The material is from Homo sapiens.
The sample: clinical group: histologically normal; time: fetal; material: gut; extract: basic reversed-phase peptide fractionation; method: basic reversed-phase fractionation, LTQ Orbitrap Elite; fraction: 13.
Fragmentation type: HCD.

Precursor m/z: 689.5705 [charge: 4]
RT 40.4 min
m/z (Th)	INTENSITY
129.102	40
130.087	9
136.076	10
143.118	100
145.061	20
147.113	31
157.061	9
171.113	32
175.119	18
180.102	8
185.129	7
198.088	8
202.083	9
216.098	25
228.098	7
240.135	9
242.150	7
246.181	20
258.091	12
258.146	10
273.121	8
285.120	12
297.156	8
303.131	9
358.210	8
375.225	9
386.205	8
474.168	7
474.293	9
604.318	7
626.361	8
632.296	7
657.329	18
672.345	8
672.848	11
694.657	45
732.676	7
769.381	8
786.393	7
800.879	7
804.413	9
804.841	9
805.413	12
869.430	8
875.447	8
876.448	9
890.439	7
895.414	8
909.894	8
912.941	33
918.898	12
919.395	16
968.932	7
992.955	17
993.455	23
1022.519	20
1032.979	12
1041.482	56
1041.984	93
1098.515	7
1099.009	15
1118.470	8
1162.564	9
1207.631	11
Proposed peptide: GLSGASSNPC[Carbamidomethyl]SETYHGKFANSEVEVK (prob. 99%)
Mods: carbamidomethylation on C10
Calculated monoisotopic mass: 2754.2555 Da
Error: -1.0 ppm
Explained intensity: 78%
Protein: Carboxypeptidase A1 (CPA1, P15085)
Position in protein: 262-287
Neutral mass: 2754.253 Da
Residues the ladder does not order: G1-L2, G4-A5, E12-Y14, G16-K17, N20-E22
Fragment annotation: {"y1-H2O": 129.10, "y1-NH3": 130.09, "imm Y": 136.08, "a2": 143.12, "SG internal": 145.06, "y1": 147.11, "b2": 171.11, "SGA-H2O internal": 198.09, "SN internal": 202.08, "SGA internal": 216.10, "b3-H2O": 240.14, "y2": 246.18, "PC[Carbamidomethyl] internal": 258.09, "b3": 258.15, "ANS internal": 273.12, "b4-H2O": 297.16, "SGAS internal": 303.13, "a5": 358.21, "y3": 375.23, "b5": 386.21, "PC[Carbamidomethyl]SE internal": 474.17, "y4": 474.29, "y11++": 604.32, "y12++": 672.85, "y18+++": 694.66, "y19+++": 732.68, "y7-H2O": 786.39, "y7": 804.41, "y15++": 869.43, "y8": 875.45, "y16++": 912.94, "y17++": 992.96, "y17++ iso1": 993.46, "y9": 1022.52, "y18-NH3++": 1032.98, "y18++": 1041.48, "y18++ iso1": 1041.98, "y19++": 1098.52, "y19++ iso1": 1099.01, "y11": 1207.63}